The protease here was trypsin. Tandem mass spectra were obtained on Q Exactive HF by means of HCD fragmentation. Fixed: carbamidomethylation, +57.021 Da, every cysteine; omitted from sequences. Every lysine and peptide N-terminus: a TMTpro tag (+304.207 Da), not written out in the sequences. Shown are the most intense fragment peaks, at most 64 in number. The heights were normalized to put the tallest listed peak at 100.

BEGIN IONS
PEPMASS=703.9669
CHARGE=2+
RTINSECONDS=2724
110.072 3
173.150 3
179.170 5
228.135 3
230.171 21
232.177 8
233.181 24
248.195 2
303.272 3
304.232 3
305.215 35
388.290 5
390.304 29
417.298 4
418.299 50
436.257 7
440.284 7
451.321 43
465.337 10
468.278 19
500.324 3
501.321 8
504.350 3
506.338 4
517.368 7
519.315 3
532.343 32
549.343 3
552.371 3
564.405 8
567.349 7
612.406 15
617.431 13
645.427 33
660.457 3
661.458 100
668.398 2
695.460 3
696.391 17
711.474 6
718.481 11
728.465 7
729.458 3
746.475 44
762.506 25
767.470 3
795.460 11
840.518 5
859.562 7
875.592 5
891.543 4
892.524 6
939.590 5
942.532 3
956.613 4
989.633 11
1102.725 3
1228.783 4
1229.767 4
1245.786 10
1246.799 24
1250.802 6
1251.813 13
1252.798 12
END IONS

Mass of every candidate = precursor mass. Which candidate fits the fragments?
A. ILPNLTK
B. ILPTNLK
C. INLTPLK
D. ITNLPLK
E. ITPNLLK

Answer: C
Matching the b and y ions to the spectrum gives 5 for A, 5 for B, 11 for C, 7 for D and 5 for E.

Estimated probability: 0.99
Fragment ions:
  228.135 internal-NL
  305.215 tag ion
  390.304 a1
  418.299 b1
  451.321 y1
  504.350 a2
  532.343 b2
  564.405 y2
  617.431 a3
  645.427 b3
  661.458 y3
  718.481 a4
  728.465 b4-18
  746.475 b4
  762.506 y4
  875.592 y5
  939.590 b6-17
  956.613 b6
  989.633 y6